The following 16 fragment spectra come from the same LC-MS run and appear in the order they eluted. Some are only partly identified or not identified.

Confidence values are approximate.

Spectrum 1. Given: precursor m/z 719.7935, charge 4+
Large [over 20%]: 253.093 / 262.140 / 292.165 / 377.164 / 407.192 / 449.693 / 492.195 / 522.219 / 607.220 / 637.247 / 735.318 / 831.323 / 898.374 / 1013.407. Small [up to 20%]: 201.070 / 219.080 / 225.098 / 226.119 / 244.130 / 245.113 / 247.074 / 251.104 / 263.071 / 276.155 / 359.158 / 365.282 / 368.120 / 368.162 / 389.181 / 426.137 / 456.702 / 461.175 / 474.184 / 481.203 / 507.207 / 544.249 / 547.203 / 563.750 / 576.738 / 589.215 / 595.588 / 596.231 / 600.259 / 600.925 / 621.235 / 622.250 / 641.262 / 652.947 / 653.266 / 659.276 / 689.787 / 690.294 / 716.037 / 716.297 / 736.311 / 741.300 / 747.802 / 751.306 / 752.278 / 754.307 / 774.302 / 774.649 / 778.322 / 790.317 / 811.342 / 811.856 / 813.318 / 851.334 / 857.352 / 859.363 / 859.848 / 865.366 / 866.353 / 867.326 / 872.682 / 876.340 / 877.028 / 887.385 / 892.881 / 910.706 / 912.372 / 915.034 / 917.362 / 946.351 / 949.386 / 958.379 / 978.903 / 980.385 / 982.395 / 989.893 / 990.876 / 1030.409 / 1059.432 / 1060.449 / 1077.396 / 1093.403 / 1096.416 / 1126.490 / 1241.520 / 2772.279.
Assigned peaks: none made
Sequence: unassigned
Measured neutral mass: 2875.145 Da

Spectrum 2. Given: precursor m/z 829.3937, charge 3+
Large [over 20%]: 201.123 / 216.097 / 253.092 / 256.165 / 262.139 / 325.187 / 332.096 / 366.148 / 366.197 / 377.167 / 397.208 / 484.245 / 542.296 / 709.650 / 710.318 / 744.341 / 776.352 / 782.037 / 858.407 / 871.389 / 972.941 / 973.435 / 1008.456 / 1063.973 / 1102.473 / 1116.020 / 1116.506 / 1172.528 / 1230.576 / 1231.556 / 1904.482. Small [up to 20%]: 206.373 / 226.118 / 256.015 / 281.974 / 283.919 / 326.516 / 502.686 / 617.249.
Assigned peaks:
397.208: y3 +SYK
871.389: y8
1102.473: y11 +GSS
1230.576: y12 +K
858.407: y16^2+
972.941: y18^2+ +NN[Deamidated]
1008.456: y19^2+ +A
1116.020: y21^2+ +SQ
744.341: y21^3+
1172.528: y22^2+ +L
782.037: y22^3+
256.165: b3 +AAL
542.296: b6 +SQA
710.318: y6-17
1063.973: y20-17^2+
325.187: b4-18
201.123: int LS
216.097: int SQ
973.435: y18^2+ isotope
Sequence: AALSQANN[Deamidated]GWNKKGSSSGGSWSYK
Assignment confidence: good
Also possible: AALSQAN[Deamidated]NGWNKKGSSSGGSWSYK (speculative)
Too few site-determining ions to place the modification firmly.
From protein: Coilin (COIL, Q8RWK8)
Protein positions: 565-588
Taxon: Arabidopsis thaliana
Measured neutral mass: 2485.159 Da

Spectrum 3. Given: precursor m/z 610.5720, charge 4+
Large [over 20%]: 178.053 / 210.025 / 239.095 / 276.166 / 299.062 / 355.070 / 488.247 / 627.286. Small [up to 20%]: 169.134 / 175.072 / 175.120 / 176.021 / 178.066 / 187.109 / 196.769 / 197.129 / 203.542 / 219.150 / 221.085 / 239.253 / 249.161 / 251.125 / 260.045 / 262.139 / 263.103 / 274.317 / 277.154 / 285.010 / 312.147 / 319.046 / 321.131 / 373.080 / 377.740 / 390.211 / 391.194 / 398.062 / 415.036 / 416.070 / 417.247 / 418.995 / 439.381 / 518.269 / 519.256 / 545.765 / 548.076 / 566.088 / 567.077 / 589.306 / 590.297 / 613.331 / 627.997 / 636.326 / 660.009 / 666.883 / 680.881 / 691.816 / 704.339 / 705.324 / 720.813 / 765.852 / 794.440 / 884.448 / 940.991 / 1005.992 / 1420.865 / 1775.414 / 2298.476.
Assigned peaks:
175.120: y1 +R
276.166: y2 +T
391.194: y3 +N[Deamidated]
519.256: y4 +Q
590.297: y5 +A
705.324: y6 +D
175.072: b2 +SS
680.881: b13^2+
794.440: b15^2+ +IN
251.125: y4-18^2+
Sequence: SSSGLRPSKTLFVINFDAQN[Deamidated]TR
Assignment confidence: good
Measured neutral mass: 2438.259 Da

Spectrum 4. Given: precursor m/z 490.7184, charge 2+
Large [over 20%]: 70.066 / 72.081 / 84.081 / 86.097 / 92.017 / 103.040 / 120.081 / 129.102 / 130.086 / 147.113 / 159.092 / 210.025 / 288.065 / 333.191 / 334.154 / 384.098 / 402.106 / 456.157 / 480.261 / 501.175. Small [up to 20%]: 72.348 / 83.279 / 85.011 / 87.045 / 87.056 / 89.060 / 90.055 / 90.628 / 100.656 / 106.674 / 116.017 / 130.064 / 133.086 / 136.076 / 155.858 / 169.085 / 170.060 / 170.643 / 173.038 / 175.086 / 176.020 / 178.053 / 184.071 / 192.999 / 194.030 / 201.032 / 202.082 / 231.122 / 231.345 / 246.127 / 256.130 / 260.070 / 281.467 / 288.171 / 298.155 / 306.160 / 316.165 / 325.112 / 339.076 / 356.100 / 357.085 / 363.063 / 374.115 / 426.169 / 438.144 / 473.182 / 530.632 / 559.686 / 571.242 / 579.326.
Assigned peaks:
147.113: y1 +K
333.191: y2 +W
480.261: y3 +F
579.326: y4 +V
201.032: b2 +C[Pyro-carbamidomethyl]G
288.065: b3 +S
402.106: b4 +N
501.175: b5 +V
129.102: y1-18
130.086: y1-17
316.165: y2-17
384.098: b4-18
116.017: a1
173.038: a2
260.070: a3
374.115: a4
473.182: a5
184.071: int SN-18
202.082: int SN
306.160: int FW-28
334.154: int FW
72.081: immonium V
84.081: immonium K-17
87.056: immonium N
120.081: immonium F
159.092: immonium W
Sequence: C[Pyro-carbamidomethyl]GSNVFWK
Assignment confidence: fair
Measured neutral mass: 979.422 Da

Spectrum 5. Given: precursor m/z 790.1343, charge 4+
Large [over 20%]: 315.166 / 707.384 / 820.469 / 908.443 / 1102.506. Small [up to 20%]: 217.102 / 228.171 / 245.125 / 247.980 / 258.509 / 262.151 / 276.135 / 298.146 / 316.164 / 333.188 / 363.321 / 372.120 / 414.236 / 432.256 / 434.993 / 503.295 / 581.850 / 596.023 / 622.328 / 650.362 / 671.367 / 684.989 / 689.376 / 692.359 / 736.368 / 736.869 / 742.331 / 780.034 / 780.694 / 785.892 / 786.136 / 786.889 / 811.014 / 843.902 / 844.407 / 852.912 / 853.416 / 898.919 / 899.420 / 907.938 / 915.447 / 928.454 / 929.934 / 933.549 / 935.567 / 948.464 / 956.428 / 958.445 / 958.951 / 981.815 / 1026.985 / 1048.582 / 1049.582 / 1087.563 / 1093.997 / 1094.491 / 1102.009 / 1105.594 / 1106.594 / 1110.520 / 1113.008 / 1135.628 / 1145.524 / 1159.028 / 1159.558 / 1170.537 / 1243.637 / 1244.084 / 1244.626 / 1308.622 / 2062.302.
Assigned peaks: none made
Sequence: unidentified
Measured neutral mass: 3156.508 Da

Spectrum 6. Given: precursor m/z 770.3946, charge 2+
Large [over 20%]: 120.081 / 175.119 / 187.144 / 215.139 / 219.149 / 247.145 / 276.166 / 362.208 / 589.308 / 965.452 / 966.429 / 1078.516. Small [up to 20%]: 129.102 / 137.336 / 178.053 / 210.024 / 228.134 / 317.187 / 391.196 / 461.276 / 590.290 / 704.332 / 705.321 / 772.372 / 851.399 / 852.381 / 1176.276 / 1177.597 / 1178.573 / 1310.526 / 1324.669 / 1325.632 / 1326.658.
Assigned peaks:
175.119: y1 +R
276.166: y2 +T
391.196: y3 +N[Deamidated]
590.290: y5 +AQ
705.321: y6 +D
852.381: y7 +F
966.429: y8 +N
1178.573: y10 +VI
215.139: b2 +TL
362.208: b3 +F
461.276: b4 +V
187.144: a2
219.149: int FV-28
228.134: int IN
247.145: int FV
120.081: immonium F
Sequence: TLFVINFDAQN[Deamidated]TR
Assignment confidence: good
Measured neutral mass: 1538.775 Da

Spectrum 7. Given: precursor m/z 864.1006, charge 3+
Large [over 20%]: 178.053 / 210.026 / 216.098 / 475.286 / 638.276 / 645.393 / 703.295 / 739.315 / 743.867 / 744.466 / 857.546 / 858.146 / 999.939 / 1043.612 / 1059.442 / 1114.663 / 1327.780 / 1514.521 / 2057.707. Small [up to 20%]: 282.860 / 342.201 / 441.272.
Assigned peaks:
475.286: y4
645.393: y6 +GI
744.466: y7 +V
857.546: y8 +L
1043.612: y9 +W
1114.663: y10 +A
216.098: b2 +SQ
703.295: b13^2+
Sequence: SQGEGSKVEEENMAAWLVGINTLK
Assignment confidence: good
From protein: Sorbitol dehydrogenase (SDH, Q9FJ95)
Protein positions: 7-30
Taxon: Arabidopsis thaliana
Measured neutral mass: 2589.280 Da

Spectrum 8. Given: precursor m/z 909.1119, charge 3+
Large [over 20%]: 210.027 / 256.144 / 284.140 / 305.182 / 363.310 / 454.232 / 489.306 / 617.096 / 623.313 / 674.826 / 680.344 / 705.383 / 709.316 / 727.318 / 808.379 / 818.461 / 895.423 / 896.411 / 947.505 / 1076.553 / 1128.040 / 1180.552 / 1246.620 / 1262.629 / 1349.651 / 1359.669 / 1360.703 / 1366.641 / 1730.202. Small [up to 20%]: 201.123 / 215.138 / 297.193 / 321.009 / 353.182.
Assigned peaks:
305.182: y3 +SAK
489.306: y5 +AL
705.383: y7 +SE
818.461: y8 +L
947.505: y9 +E
1076.553: y10 +E
1262.629: y11 +W
1359.669: y12 +P
680.344: y12^2+
1180.552: b11
1366.641: b13 +VS
201.123: y2-17
353.182: b3-18
454.232: b4-18
623.313: b6-17
674.826: b13-18^2+
215.138: a2
256.144: int PW-28
284.140: int PW
297.193: int PAK
Sequence: ELQTPAKEN[Ammonia-loss]GEVSPWEELSEALSAK
Assignment confidence: tentative
Measured neutral mass: 2724.314 Da

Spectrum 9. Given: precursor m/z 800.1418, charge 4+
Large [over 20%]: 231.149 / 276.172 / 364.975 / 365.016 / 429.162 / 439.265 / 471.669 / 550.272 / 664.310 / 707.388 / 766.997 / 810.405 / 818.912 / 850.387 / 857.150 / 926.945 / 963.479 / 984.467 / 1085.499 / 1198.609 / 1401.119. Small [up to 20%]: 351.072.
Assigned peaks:
550.272: y5
664.310: y6 +N
850.387: y7 +W
963.479: y8 +L
818.912: y14^2+
926.945: y16^2+ +SE
984.467: y17^2+ +D
276.172: b2 +FK
810.405: y14-17^2+
429.162: int DSEP
Sequence: FKPLAGTDEASLDSEPLVENVLWNGNMTK + a sodium ion in place of a proton (+21.982 Da) (site open)
Assignment confidence: tentative
Measured neutral mass: 3196.538 Da

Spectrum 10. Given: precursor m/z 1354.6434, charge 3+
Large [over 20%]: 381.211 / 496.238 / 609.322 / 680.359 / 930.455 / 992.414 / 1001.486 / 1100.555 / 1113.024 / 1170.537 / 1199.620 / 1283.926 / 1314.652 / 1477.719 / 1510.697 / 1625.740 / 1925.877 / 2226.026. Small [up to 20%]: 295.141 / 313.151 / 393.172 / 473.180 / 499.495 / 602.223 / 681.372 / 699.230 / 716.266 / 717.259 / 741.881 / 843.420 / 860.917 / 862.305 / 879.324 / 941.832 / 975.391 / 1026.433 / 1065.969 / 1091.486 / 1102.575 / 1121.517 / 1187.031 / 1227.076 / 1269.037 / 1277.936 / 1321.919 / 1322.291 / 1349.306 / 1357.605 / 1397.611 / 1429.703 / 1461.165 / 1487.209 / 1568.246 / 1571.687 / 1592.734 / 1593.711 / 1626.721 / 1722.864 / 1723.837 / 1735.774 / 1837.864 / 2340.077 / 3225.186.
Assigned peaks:
381.211: y3 +YAK
496.238: y4 +D
609.322: y5 +I
680.359: y6 +A
843.420: y7 +Y
930.455: y8 +S
1001.486: y9 +A
1100.555: y10 +V
1199.620: y11 +V
1314.652: y12 +D
1477.719: y13 +Y
1592.734: y14 +D
860.917: y15^2+ +K
1113.024: y20^2+
2340.077: y21 +N[Deamidated]
1170.537: y21^2+
1227.076: y22^2+ +I
1429.703: y25^2+ +KNY
1283.926: y33^3+
1091.486: b9
1722.864: b14
1837.864: b15 +N[Deamidated]
295.141: int PSQ-18
313.151: int PSQ
393.172: int ASYA
473.180: int PSQC[Carbamidomethyl]
602.223: int PSQC[Carbamidomethyl]E
716.266: int PSQC[Carbamidomethyl]EN
Sequence: VIPSQC[Carbamidomethyl]ENYIKNYIN[Deamidated]GGQFDKDYDVVASYAIDYAK
Assignment confidence: good
Measured neutral mass: 4060.908 Da

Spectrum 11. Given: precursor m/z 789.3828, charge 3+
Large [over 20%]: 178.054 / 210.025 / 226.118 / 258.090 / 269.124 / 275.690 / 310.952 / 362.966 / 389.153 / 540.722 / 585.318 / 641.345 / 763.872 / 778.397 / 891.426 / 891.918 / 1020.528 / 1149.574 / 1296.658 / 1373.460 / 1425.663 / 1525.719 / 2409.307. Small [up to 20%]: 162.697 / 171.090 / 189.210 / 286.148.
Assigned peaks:
641.345: y5
778.397: y6 +H
1020.528: y8 +LE
1149.574: y9 +E
1296.658: y10 +F
1425.663: y11 +E
891.426: y14^2+ +PC[Carbamidomethyl]V
286.148: b2 +[Carbamyl]-NK
585.318: b4 +WI
891.918: b14^2+
269.124: b2-17
258.090: int PC[Carbamidomethyl]
389.153: int C[Carbamidomethyl]VE
Sequence: [Carbamyl]-NKWIPC[Carbamidomethyl]VEFELEHGFVYR
Assignment confidence: fair
Measured neutral mass: 2365.127 Da

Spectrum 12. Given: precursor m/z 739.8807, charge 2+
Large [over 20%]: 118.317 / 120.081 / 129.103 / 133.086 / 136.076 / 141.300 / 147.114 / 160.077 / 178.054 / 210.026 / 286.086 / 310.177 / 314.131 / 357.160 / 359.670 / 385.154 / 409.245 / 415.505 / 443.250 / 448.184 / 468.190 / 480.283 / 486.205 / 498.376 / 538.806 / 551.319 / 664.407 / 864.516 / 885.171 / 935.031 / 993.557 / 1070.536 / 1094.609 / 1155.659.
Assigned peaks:
147.114: y1 +K
310.177: y2 +Y
409.245: y3 +V
480.283: y4 +A
551.319: y5 +A
664.407: y6 +L
864.516: y8 +TV
993.557: y9 +E
1094.609: y10 +T
286.086: b3 +C[Pyro-carbamidomethyl]AA
385.154: b4 +V
486.205: b5 +T
1070.536: b11
129.103: y1-18
538.806: y10-18^2+
468.190: b5-18
357.160: a4
443.250: int ETVL
136.076: immonium Y
Sequence: C[Pyro-carbamidomethyl]AAVTETVLAAVYK
Assignment confidence: fair
Measured neutral mass: 1477.747 Da

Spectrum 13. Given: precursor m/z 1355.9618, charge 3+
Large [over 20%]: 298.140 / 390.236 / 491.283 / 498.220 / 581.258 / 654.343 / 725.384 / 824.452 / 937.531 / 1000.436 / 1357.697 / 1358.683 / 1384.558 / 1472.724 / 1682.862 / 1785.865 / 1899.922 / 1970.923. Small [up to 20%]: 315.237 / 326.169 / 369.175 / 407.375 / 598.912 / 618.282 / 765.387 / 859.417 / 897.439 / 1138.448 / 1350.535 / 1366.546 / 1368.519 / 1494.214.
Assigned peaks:
390.236: y4
491.283: y5 +T
654.343: y6 +Y
725.384: y7 +A
824.452: y8 +V
937.531: y9 +L
1357.697: y12 +YEQ
1472.724: y13 +D
1682.862: y15 +PI
1785.865: y16 +C
1899.922: y17 +N
1970.923: y18 +A
1384.558: b12
1138.448: b10-17
1366.546: b12-18
298.140: int PAE
326.169: int PID
369.175: int PAEA
498.220: int PAEAE
Sequence: YAQDFNEDATTQPAEAETLANCPIDYEQLVAYTGSVK
Assignment confidence: good
From protein: Coilin (COIL, Q8RWK8)
Protein positions: 385-421
Taxon: Arabidopsis thaliana
Measured neutral mass: 4064.864 Da

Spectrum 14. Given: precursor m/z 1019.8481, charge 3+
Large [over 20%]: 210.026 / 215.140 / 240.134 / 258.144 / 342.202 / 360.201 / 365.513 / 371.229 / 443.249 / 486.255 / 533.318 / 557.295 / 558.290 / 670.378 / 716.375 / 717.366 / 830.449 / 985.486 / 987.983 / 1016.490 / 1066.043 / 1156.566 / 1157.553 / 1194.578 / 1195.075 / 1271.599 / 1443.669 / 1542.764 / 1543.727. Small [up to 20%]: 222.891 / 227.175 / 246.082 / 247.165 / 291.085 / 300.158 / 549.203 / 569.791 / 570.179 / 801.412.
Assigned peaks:
533.318: y4
1156.566: y10
1271.599: y11 +D
1443.669: y13 +TA
987.983: y18^2+
1016.490: y19^2+ +G
1066.043: y20^2+ +V
1194.578: y22^2+ +EQ
258.144: b2 +[Carbamyl]-TI
371.229: b3 +L
486.255: b4 +D
557.295: b5 +A
670.378: b6 +I
240.134: b2-18
227.175: int IL
342.202: int ILD
1195.075: y22^2+ isotope
Sequence: [Carbamyl]-TILDAIEQVGGIYVVTADHGNAEDMVKR
Assignment confidence: tentative
Measured neutral mass: 3056.522 Da

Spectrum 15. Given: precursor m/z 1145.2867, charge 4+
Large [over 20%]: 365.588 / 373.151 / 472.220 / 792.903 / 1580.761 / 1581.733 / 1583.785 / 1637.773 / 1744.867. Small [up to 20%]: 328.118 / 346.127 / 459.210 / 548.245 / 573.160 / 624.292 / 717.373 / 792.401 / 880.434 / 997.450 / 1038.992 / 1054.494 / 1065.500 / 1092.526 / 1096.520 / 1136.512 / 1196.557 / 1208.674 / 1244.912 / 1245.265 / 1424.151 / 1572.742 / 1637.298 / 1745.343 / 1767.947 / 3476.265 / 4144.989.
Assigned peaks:
717.373: y6
880.434: y7 +Y
1208.674: y10 +SIK
1583.785: y13 +PYD
792.401: y13^2+
1038.992: y18^2+
1096.520: y19^2+ +N[Deamidated]
1580.761: y27^2+
1637.298: y28^2+ +L
373.151: b3 +DAW
472.220: b4 +V
346.127: int DET
459.210: int IDET
792.903: y13^2+ isotope
Sequence: DAWVFDIDETLLSNIEYYKAN[Deamidated]GYGSEPYDSIKYNEVVEK
Assignment confidence: fair
Also possible: DAWVFDIDETLLSN[Deamidated]IEYYKANGYGSEPYDSIKYNEVVEK (speculative)
Too few site-determining ions to place the modification firmly.
Measured neutral mass: 4577.118 Da

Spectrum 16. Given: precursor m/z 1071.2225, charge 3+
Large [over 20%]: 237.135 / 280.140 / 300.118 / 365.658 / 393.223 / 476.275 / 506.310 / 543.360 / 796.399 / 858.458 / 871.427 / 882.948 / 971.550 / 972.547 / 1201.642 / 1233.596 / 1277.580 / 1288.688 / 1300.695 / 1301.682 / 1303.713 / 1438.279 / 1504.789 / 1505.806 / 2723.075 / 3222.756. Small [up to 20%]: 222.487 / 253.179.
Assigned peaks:
543.360: y5
858.458: y8 +EAD
971.550: y9 +L
1201.642: y11 +ET
1300.695: y12 +V
1504.789: y14 +GF
280.140: b2 +[Carbamyl]-VH
393.223: b3 +I
506.310: b4 +L
882.948: b17^2+
796.399: b15-17^2+
1233.596: b23-17^2+
Sequence: [Carbamyl]-VHILTDGRDVLDGSSVGFVETLEADLAALR
Assignment confidence: tentative
Measured neutral mass: 3210.646 Da

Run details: Source organism: Arabidopsis thaliana. Experimental condition: strain: Col-0; material: seedlings; time: 2 weeks old. The peptides come from proteins digested with trypsin. Setup: Q Exactive, HCD.